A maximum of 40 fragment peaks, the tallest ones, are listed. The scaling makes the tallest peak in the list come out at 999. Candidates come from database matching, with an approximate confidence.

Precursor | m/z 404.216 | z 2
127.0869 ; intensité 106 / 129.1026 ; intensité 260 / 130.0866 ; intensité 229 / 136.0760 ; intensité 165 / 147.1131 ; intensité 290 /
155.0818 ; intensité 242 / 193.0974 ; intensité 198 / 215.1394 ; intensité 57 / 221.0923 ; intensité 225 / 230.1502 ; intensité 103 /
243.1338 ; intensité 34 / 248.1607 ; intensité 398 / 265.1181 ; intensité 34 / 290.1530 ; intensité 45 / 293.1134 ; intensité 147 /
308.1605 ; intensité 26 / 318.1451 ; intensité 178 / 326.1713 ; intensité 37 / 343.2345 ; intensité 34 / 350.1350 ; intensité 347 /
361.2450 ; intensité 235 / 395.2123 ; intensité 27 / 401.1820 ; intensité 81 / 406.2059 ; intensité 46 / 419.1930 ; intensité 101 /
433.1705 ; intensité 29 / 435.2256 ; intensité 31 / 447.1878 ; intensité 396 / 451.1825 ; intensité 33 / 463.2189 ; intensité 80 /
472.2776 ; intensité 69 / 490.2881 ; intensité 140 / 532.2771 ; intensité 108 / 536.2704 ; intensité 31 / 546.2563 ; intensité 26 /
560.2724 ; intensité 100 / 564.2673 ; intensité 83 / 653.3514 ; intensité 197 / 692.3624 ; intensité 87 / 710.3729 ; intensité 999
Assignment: PGYELTK - 99%
Modifications: none
Elemental formula: C37H58N8O12
Calculated monoisotopic mass: 806.4174 Da
Explained intensity: 93%
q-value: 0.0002
Neutral mass: 806.417 Da
Cleavage: one end was not made by the enzyme
What each peak is:
y(6): 710.3729
y(2): 248.1607
b(4): 447.1878
internal GYE: 350.1350
y(1): 147.1131
y(1)-H2O: 129.1026
b(2): 155.0818
y(3): 361.2450
y(1)-NH3: 130.0866
internal GY: 221.0923
internal GY-CO: 193.0974
y(5): 653.3514
b(3): 318.1451
immonium Y: 136.0760
internal YE: 293.1134
y(4): 490.2881
a(5): 532.2771
a(2): 127.0869
y(2)-H2O: 230.1502
a(4): 419.1930
b(5): 560.2724
y(6)-H2O: 692.3624
internal GYEL: 463.2189
y(4)-H2O: 472.2776
internal LT: 215.1394
a(3): 290.1530
internal YE-CO: 265.1181
internal EL: 243.1338
y(3)-H2O: 343.2345
precursor-H2O^2+: 395.2123

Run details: Sample species: Moorella thermoacetica ATCC 39073. Sample details: strain: ATCC 39073. Proteins were cut into peptides with trypsin. Fragmentation by HCD; spectra measured on Orbitrap Fusion Lumos.